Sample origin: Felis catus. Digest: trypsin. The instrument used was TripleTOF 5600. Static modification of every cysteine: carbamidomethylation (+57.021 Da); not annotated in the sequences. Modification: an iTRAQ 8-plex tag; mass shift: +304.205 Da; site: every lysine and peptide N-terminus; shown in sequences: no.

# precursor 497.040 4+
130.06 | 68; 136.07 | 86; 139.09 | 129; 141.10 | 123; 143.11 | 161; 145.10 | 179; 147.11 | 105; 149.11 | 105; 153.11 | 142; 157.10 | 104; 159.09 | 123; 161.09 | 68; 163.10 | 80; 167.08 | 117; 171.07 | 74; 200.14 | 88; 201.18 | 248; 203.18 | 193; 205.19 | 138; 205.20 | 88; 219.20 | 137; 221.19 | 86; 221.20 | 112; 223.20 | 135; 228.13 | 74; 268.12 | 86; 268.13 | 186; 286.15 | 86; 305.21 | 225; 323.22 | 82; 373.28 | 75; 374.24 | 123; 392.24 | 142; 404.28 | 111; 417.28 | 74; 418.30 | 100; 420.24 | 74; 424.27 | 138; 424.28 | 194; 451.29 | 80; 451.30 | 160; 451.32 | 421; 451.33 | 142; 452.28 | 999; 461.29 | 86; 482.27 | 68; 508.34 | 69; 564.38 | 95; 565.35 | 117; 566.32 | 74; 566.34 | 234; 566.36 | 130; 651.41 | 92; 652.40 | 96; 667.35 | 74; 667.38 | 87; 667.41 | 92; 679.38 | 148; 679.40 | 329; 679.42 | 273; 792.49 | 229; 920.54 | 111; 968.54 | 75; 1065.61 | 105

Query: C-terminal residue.
Lysine (K)

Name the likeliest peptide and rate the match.
FINLQPSTLTDK
Confidence: very strong

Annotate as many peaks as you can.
{"tag ion": 305.21, "a1": 424.28, "y1": 451.32, "b1": 452.28, "b2": 565.35, "y2": 566.34, "a3": 651.41, "y3": 667.41, "b3": 679.40, "b4": 792.49, "b5": 920.54, "y6": 968.54, "y7": 1065.61}

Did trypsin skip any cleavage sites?
Zero missed sites.

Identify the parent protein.
Outer mitochondrial transmembrane helix translocase (ATAD1, A0ABI7WD88), residues 189 to 200.